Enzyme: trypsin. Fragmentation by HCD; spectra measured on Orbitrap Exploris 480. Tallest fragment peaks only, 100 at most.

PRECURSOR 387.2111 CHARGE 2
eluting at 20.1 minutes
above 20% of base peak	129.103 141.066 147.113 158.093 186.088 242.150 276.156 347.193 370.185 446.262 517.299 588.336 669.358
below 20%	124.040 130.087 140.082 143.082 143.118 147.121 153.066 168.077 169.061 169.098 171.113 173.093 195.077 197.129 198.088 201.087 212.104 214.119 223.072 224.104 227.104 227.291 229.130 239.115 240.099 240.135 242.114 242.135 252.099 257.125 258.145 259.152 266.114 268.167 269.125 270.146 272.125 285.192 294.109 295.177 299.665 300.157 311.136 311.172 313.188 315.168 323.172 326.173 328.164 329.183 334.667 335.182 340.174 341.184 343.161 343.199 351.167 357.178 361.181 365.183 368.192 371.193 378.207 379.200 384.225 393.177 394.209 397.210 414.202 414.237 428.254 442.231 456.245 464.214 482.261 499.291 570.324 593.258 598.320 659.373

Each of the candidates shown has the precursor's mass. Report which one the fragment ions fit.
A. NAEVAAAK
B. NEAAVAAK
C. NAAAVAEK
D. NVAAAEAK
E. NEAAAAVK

C

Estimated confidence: high, 99%
Fragment assignments:
  129.10 y1-H2O
  130.09 y1-NH3
  143.08 internal AA
  143.12 internal AV-CO
  147.11 y1
  158.09 a2
  168.08 b2-H2O
  169.06 b2-NH3
  171.11 internal AV
  173.09 internal AE-CO
  186.09 b2
  201.09 internal AE
  214.12 internal AAA
  229.13 a3
  239.12 b3-H2O
  240.10 b3-NH3
  242.15 internal AAV
  257.13 b3
  258.15 y2-H2O
  259.15 y5²⁺
  276.16 y2
  300.16 internal VAE
  311.14 b4-NH3
  313.19 internal AAAV
  328.16 b4
  329.18 y3-H2O
  347.19 y3
  371.19 internal AVAE
  378.21 precursor-H2O²⁺
  428.25 y4-H2O
  446.26 y4
  499.29 y5-H2O
  517.30 y5
  570.32 y6-H2O
  588.34 y6
  659.37 y7